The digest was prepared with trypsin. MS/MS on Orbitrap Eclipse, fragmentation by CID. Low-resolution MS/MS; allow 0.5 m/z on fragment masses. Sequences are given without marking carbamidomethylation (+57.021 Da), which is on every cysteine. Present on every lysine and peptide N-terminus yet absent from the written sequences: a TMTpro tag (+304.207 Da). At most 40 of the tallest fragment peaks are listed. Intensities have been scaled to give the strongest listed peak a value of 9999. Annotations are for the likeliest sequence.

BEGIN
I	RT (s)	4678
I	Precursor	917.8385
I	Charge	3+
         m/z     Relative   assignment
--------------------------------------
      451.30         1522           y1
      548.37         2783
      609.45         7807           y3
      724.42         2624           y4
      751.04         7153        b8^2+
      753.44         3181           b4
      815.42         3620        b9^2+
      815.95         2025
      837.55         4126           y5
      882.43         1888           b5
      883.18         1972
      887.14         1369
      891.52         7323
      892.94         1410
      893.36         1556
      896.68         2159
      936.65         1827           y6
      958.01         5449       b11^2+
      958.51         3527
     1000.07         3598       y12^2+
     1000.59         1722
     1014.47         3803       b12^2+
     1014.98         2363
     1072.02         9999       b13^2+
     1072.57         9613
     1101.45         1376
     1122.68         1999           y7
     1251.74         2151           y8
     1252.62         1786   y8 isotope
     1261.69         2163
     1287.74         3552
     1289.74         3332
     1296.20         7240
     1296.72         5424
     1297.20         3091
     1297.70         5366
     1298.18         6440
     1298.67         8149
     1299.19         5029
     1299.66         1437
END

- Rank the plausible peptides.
  AVYDEAKDEWVLDGTK (0.99)

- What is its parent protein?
  Butyryl-CoA dehydrogenase (KY5_0343c, A0A291Q0U5), residues 145 to 160.